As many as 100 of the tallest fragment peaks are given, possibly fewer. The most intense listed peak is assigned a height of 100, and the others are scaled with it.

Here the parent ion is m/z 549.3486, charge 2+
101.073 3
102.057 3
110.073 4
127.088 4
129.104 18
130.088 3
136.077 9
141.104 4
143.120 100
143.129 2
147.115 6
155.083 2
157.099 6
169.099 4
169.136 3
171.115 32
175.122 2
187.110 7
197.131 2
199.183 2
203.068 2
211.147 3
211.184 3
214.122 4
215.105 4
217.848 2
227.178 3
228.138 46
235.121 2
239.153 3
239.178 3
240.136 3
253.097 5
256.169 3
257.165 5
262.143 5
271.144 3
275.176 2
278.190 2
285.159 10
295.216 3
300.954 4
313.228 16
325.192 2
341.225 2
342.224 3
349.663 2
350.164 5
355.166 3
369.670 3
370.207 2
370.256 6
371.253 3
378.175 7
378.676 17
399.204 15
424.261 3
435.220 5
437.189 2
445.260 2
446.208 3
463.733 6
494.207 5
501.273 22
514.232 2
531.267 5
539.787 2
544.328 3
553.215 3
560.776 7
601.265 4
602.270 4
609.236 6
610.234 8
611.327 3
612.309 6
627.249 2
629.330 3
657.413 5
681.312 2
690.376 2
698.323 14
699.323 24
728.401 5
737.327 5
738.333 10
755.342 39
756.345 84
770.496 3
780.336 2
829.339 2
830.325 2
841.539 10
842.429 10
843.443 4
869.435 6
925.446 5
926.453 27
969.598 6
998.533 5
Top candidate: KQAILVAAQR (confidence 90%)
Modifications: none; Calculated mass: 1096.6717 Da; Precursor mass error: +10.0 ppm; Backbone bonds with an ion: 7 of 9; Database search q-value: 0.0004; Protein: Putative transcriptional regulator, TetR family (BTBSAS_160026, A0A1D2JTL8); Residues: 7-16; Precursor neutral mass: 1096.683 Da
Annotated peaks: 101.073 Q immonium, 175.122 y1, 239.153 b2-H2O, 240.136 b2-NH3, 257.165 b2, 424.261 b4-NH3, 445.260 y4, 544.328 y5, 657.413 y6, 770.496 y7, 841.539 y8, 969.598 y9
Further peaks fit a co-eluting peptide: VGVNVQPEQK (2+, m/z 549.31): 147.115 y1, 157.099 b2, 256.169 b3, 275.176 y2, 501.273 y4, 629.330 y5, 728.401 y6

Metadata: Recorded for this sample: material: bacterial cells; medium: meat simulation medium; time: exponential growth phase. Enzyme: trypsin. Fragment spectra were generated by HCD and measured on Q Exactive HF-X.